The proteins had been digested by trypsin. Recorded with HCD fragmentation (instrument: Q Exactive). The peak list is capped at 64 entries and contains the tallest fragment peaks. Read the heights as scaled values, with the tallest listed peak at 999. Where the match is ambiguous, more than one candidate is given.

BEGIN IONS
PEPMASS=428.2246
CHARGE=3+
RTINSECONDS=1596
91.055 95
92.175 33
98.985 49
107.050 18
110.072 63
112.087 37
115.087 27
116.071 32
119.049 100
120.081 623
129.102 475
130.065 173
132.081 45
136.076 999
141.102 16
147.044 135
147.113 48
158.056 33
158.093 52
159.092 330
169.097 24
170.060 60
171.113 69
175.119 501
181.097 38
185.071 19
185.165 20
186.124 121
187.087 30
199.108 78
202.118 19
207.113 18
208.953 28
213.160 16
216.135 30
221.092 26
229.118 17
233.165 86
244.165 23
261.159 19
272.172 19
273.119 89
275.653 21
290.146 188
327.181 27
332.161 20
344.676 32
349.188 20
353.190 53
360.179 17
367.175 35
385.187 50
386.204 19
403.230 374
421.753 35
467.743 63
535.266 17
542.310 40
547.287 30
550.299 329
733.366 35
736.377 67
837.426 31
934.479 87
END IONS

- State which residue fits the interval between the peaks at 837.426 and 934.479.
  A residue mass of 97.053, that of proline (P), matches the observed gap of 97.053.

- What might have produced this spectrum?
  YGKPTWFIDR - 0.99

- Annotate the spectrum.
  136.076 is immonium Y, 120.081 is immonium F, 175.119 is y1, 403.230 is y3, 159.092 is immonium W, 550.299 is y4, 290.146 is y2, 186.124 is int. GK, 273.119 is y2-NH3, 934.479 is y7, 233.165 is int. FI-CO, 199.108 is int. PT, 171.113 is int. PT-CO, 736.377 is y5, 467.743 is y7^2, 158.093 is y1-NH3, 385.187 is int. PTW, 181.097 is int. PT-H2O, 112.087 is immonium R-NH3, 733.366 is b6, 367.175 is int. PTW-H2O, 837.426 is y6, 547.287 is b5, 221.092 is b2, 275.653 is y4^2, 332.161 is b3-NH3, 349.188 is b3, 202.118 is y3^2, 261.159 is int. FI, 386.204 is y3-NH3, 360.179 is y5-NH3^2, 229.118 is int. ID

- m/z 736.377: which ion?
  The peak at m/z 736.377 is the ion y5, which here means the last 5 residues (WFIDR), charge 1+.

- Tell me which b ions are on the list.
  b2, b3, b5 and b6.